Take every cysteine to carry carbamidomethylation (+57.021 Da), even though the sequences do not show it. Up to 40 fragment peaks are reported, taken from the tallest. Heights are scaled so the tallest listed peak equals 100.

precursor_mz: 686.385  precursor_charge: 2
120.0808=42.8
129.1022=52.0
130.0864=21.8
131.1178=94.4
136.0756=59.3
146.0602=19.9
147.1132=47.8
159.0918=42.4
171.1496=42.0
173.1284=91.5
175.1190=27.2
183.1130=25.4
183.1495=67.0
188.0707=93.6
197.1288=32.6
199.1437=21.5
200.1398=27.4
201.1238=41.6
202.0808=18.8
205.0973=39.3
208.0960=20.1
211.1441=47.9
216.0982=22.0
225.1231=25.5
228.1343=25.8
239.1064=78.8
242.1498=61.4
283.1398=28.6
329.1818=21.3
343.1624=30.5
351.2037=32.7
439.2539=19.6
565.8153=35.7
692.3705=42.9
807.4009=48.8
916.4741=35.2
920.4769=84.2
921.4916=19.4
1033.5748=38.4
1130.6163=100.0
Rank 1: LQPLLDNQVGFK
Probability: 0.99
Mods: none
Elemental formula: C63H102N16O18
Intensity explained: 40%
Cleavages seen: 7 of 11
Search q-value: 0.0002
Protein: Proteasome subunit beta type-1 (PSMB1, P20618)
Protein positions: 173-184
Organism: Homo sapiens
Neutral mass: 1370.755 Da
Cleavage: one end was not made by the enzyme
Order taken from the database: L1-Q2, N7-V9, G10-F11
Peak identities:
1130.6163: y10
920.4769: y8
242.1498: b2
129.1022: y1-18
807.4009: y7
147.1132: y1
692.3705: y6
120.0808: imm. F
1033.5748: y9
565.8153: y10^2
351.2037: y3
343.1624: internal LDN
225.1231: b2-17
130.0864: y1-17
439.2539: internal PLLD

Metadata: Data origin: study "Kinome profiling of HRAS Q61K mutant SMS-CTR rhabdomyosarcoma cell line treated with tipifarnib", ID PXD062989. Source organism: Homo sapiens. Cell lysates (1 mg protein) enriched on multiplexed kinase inhibitor beads, eluted, reduced/alkylated, trypsin digested, C18 desalted; 120-min nanoLC gradient on 25 cm EASY-Spray C18, Orbitrap Exploris 480 DDA HCD. Sample details: strain: SMS-CTR; material: rhabdomyosarcoma cell line; genotype: HRAS Q61K mutant; extract: multiplexed kinase inhibitor bead enrichment. The protease used was trypsin. The technique used to fragment the peptides was HCD.